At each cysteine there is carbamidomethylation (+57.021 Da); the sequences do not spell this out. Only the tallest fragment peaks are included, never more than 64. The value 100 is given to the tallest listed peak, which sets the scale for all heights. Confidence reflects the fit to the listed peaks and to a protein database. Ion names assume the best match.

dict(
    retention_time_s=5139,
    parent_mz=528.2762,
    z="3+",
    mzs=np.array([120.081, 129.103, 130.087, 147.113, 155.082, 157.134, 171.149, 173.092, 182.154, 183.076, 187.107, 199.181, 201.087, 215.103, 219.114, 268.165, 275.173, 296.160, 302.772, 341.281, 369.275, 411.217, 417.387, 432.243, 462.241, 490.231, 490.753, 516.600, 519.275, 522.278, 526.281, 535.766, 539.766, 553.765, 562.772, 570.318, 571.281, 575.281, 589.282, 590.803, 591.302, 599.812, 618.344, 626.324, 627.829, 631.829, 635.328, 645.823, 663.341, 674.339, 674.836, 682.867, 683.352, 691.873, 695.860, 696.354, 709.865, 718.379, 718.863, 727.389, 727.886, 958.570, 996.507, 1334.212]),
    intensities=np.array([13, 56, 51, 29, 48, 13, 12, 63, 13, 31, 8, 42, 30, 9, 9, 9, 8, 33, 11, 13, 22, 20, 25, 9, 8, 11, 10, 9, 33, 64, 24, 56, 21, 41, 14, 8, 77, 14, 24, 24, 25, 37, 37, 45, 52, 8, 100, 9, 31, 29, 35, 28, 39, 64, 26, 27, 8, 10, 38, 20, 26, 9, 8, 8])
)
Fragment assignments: 147.113 y(1) +K | 275.173 y(3) +GA | 490.753 y(9)²⁺ | 526.281 y(10)²⁺ +A | 599.812 y(11)²⁺ +F | 635.328 y(12)²⁺ +A | 691.873 y(13)²⁺ +L | 727.389 y(14)²⁺ +A | 201.087 b(2) +EA | 129.103 y(1)-H2O | 130.087 y(1)-NH3 | 570.318 y(6)-NH3 | 590.803 y(11)-H2O²⁺ | 591.302 y(11)-NH3²⁺ | 626.324 y(12)-H2O²⁺ | 682.867 y(13)-H2O²⁺ | 683.352 y(13)-NH3²⁺ | 718.379 y(14)-H2O²⁺ | 183.076 b(2)-H2O | 296.160 b(3)-H2O | 173.092 a(2) | 522.278 precursor-H2O³⁺ | 219.114 AF internal | 120.081 imm(F) | 727.886 y(14)²⁺ 13C
Hits:
* EALAFAILEQALGAK with a calcium ion in place of two protons (+37.947 Da); the site is not settled | 0.90
From protein: AT02348p (UQCR-C2, Q9VV75)
Location: 272-286

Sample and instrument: Sample species: Drosophila melanogaster. Recorded for this sample: material: flight muscle. The digestion used trypsin. Instrument: Q Exactive HF; fragmentation: HCD.